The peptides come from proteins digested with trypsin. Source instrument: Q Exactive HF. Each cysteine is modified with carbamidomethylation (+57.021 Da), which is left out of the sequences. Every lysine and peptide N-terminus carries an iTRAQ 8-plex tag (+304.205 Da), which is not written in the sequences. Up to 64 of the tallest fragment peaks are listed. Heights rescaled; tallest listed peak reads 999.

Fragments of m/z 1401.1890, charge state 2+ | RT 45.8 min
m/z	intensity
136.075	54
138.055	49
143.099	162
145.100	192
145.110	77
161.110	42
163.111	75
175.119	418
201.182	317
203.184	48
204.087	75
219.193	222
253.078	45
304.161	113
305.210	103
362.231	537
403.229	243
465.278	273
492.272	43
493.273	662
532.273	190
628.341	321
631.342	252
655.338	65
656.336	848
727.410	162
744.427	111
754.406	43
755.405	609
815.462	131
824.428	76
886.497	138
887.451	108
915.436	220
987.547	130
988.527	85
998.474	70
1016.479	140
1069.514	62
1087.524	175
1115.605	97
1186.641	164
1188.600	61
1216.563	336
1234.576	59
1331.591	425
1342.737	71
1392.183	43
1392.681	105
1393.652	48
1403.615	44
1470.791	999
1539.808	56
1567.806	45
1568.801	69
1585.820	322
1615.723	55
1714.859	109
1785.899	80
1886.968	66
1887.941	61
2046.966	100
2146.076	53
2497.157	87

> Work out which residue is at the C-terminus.
The residue is arginine (R).

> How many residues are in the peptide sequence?
A total of 24 residues.

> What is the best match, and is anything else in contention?
GMYVCTAEN[Deamidated]AGGVAQTAAIVEVER
Confidence: high
Could also be: n/a

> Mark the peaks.
175.119 [y1], 304.161 [y2], 403.229 [y3], 532.273 [y4], 631.342 [y5], 744.427 [y6], 815.462 [y7], 886.497 [y8], 987.547 [y9], 1115.605 [y10], 1186.641 [y11], 1342.737 [y13], 1470.791 [y15], 1585.820 [y16], 1714.859 [y17], 1785.899 [y18], 2046.966 [y20], 362.231 [b1], 493.273 [b2], 656.336 [b3], 755.405 [b4], 915.436 [b5], 1016.479 [b6], 1087.524 [b7], 1216.563 [b8], 1331.591 [b9], 1615.723 [b13], 1567.806 [y16-H2O], 1568.801 [y16-NH3], 998.474 [b6-H2O], 1069.514 [b7-H2O], 465.278 [a2], 628.341 [a3], 727.410 [a4], 1392.183 [p-H2O++], 1392.681 [p-NH3++], 136.075 [immonium Y], 305.210 [tag ion]